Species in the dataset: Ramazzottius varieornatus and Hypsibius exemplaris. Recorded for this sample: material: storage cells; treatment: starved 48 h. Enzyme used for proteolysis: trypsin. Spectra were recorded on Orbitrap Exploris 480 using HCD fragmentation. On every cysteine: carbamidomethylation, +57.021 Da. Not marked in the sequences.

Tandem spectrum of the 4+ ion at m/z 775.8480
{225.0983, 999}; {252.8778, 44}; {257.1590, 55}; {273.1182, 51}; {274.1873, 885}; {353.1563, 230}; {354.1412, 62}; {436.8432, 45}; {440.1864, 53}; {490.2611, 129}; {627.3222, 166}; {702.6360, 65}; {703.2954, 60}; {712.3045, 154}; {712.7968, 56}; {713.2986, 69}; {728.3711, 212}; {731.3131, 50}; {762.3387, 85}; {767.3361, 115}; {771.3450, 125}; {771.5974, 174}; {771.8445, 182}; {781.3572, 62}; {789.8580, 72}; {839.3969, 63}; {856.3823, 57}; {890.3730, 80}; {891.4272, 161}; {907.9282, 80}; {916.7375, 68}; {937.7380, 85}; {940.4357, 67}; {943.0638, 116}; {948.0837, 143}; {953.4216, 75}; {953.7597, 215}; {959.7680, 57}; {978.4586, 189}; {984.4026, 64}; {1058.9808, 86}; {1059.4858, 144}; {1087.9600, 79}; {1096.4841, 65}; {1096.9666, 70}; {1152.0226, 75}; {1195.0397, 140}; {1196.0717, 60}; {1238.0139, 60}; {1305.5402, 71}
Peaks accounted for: b2 (225.10), y2-NH3 (257.16), internal-SGQ (273.12), y2 (274.19), b3 (353.16), internal-HTD (354.14), b4 (440.19), y4 (490.26), y5 (627.32), b14-H2O 2+ (703.30), b7 (712.30), y6 (728.37), prec-H2O 4+ (771.35), prec-NH3 4+ (771.60), prec-NH3 4+ isotope (771.84), y13-NH3 2+ (781.36), y13 2+ (789.86), y14 2+ (839.40), b17 2+ (890.37), y7 (891.43), y15 2+ (907.93), y25 3+ (916.74), b26 3+ (943.06), y8 (978.46), b10 (984.40), y18 2+ (1058.98), y18 2+ isotope (1059.49), b21-H2O 2+ (1096.48), b21-NH3 2+ (1096.97), y21 2+ (1195.04)
Possible peptides:
1. SHQSSGQSGQSSQHVQEQNTSYTHTDVR | 99%
Modifications: none
Chemical formula: C123H190N44O51
Error: +0.1 ppm
Matched intensity: 76%
Bonds covered: 15 of 27
Protein: CAHS8 (RvY_03957-1, A0A1D1UQN2)
Protein's organism: Ramazzottius varieornatus
Neutral mass: 3099.363 Da